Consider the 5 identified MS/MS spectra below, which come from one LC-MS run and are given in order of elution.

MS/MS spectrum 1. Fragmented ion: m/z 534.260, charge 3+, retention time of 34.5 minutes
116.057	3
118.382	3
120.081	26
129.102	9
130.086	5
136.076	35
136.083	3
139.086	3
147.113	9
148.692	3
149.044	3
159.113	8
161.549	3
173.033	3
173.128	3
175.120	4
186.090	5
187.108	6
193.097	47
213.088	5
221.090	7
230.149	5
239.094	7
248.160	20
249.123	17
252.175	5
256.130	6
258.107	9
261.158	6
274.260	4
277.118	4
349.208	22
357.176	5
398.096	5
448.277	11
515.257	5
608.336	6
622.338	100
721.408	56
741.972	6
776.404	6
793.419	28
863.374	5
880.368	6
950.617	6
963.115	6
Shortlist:
1. GYQETDSVVSSVTTK, probability 99%
Molecular formula: C67H109N17O28
Stretches of unproven order: Q3-V8
Assignments: 147.113 -> y1; 248.160 -> y2; 349.208 -> y3; 448.277 -> y4; 622.338 -> y6; 721.408 -> y7; 515.257 -> y14+++; 221.090 -> b2; 880.368 -> b8; 129.102 -> y1-H2O; 130.086 -> y1-NH3; 230.149 -> y2-H2O; 193.097 -> a2; 159.113 -> internal SV-CO; 187.108 -> internal SV; 258.107 -> internal QE; 136.076 -> Y immonium

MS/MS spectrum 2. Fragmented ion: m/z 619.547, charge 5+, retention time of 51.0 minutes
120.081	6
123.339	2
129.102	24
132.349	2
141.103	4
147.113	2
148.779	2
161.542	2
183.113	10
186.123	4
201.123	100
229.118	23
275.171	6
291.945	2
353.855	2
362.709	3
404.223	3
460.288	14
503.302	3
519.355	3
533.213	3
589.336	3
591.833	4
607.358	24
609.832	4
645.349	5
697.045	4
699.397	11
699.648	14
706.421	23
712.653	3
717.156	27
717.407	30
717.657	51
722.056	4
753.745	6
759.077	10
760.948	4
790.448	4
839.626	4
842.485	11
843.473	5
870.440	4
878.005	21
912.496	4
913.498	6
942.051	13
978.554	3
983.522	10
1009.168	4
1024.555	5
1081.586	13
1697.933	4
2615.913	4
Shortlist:
1. DLAGNEQRTLIKAYGIRFDIIVFGKAGK, probability 90%
Molecular formula: C141H229N39O39
Stretches of unproven order: D1-L2, A3-I11, G15-D19, G24-K25, A26-G27
Assignments: 147.113 -> y1; 275.171 -> y3; 460.288 -> y5; 607.358 -> y6; 706.421 -> y7; 760.948 -> y14++; 842.485 -> y15++; 878.005 -> y16++; 942.051 -> y17++; 229.118 -> b2; 1081.586 -> b19++; 759.077 -> b20+++; 129.102 -> y1-H2O; 186.123 -> y2-H2O; 589.336 -> y11-NH3++; 201.123 -> a2; 120.081 -> F immonium

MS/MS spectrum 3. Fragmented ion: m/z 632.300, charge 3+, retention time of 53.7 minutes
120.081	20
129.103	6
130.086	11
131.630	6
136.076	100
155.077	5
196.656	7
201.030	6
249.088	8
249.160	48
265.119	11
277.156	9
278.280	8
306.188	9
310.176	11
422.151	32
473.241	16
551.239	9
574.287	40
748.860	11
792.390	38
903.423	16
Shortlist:
1. YLYEEYLQAFTYYK with an M+1 precursor, probability 90%
Molecular formula: C94H124N16O26
Stretches of unproven order: Y1-L2, Y3-Q8, A9-F10, Y13-K14
Assignments: 310.176 -> y2; 473.241 -> y3; 574.287 -> y4; 792.390 -> y6; 277.156 -> b2; 129.103 -> y1-H2O; 130.086 -> y1-NH3; 903.423 -> y7-NH3; 249.160 -> a2; 265.119 -> internal TY; 120.081 -> F immonium; 136.076 -> Y immonium

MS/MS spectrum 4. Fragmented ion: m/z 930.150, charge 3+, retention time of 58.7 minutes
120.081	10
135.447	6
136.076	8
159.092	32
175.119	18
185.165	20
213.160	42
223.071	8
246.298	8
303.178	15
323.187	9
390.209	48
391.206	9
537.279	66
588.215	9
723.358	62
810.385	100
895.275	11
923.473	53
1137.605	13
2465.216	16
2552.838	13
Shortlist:
1. VLMAFYQLEILAEETILSWFSQR with an M+1 precursor, probability 90%
Molecular formula: C131H199N29O36S
Stretches of unproven order: V1-L2, M3-E14, T15-I16
Assignments: 175.119 -> y1; 303.178 -> y2; 390.209 -> y3; 537.279 -> y4; 723.358 -> y5; 810.385 -> y6; 923.473 -> y7; 1137.605 -> y9; 213.160 -> b2; 185.165 -> a2; 120.081 -> F immonium; 136.076 -> Y immonium; 159.092 -> W immonium

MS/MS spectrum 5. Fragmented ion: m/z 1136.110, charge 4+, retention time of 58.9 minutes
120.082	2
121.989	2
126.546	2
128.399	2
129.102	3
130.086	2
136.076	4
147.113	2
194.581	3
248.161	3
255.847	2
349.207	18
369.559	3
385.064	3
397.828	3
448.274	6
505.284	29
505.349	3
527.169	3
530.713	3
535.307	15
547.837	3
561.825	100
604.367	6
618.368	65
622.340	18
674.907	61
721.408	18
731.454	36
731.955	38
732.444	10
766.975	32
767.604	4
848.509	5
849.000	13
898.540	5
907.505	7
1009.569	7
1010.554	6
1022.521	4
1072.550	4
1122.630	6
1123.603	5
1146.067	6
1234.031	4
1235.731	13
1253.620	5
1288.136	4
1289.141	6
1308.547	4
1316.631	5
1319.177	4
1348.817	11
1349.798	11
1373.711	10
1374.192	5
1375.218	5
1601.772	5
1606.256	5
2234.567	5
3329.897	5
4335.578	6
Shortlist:
1. [+42.0106]-VGLMNRAVQLLILAYVIGWVFVWEKGYQETDSVVSSVTTK, probability 90%
Molecular formula: C211H330N50O59S
Stretches of unproven order: V1-L13, A14-I17, W19-E29, S32-V33
Assignments: 147.113 -> y1; 248.161 -> y2; 349.207 -> y3; 448.274 -> y4; 535.307 -> y5; 622.340 -> y6; 721.408 -> y7; 907.505 -> y9; 1022.521 -> y10; 1123.603 -> y11; 1288.136 -> y22++; 1316.631 -> y23++; 732.444 -> b13++; 129.102 -> y1-H2O; 130.086 -> y1-NH3; 120.082 -> F immonium; 136.076 -> Y immonium

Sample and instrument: Sample species: Homo sapiens. Proteins were proteolysed with trypsin. Acquired with HCD fragmentation.